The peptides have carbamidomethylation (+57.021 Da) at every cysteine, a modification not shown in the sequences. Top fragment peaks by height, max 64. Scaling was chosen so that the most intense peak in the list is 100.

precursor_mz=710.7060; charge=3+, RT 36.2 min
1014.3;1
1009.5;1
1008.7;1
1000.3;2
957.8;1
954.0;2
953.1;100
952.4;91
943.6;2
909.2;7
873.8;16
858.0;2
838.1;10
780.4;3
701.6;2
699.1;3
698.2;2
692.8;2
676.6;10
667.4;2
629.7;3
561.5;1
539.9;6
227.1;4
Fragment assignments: y5 561.5, y6 +D 676.6, y13++ 699.1, y14++ +Y 780.4, y15++ +D 838.1, y16++ +A 873.8, y17++ +A 909.2, y18++ +S 952.4, b2 +LI 227.1, y18-H2O++ 943.6
Candidates, best first:
1. LISAADYATSIGKYDEALTK (0.90)
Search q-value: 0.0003; Protein match: Trifunctional nucleotide phosphoesterase protein YfkN (yfkN, A0A136WB94); Location: 287-306; Order not fixed by the main ion series: A8-Y14, E16-K20

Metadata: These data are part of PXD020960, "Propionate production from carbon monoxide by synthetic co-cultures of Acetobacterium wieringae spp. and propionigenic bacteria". Species listed for the study: Acetobacterium wieringae and Anaerotignum neopropionicum DSM 3847. The study asks how a synthetic co-culture of the carboxydotrophic acetogen Acetobacterium wieringae strain JM and the propionigenic Anaerotignum neopropionicum converts carbon monoxide into propionate. Co-cultures grown on CO with acetate were sampled for proteomics at the acetogenic phase (day 4) and at later propionigenic phases (days 11 and 15); gel lanes were cut into slices and measured separately. Conditions of this sample: strain: Acetobacterium wieringae strain JM + Anaerotignum neopropionicum DSM 3847; material: cell pellet; treatment: carbon monoxide with 20 mM acetate; medium: basal medium with 1 mM formate, 0.1 g/L yeast extract, 20 mM acetate, CO/N2/CO2 (50:30:20) headspace; time: day 4; extract: SDS lysate, in-gel trypsin digest; fraction: gel slice 1. Enzymatic digestion was performed using trypsin. Precursors were fragmented using CID; instrument: LTQ Orbitrap. Fragments were measured at unit resolution, so match them within 0.5 m/z.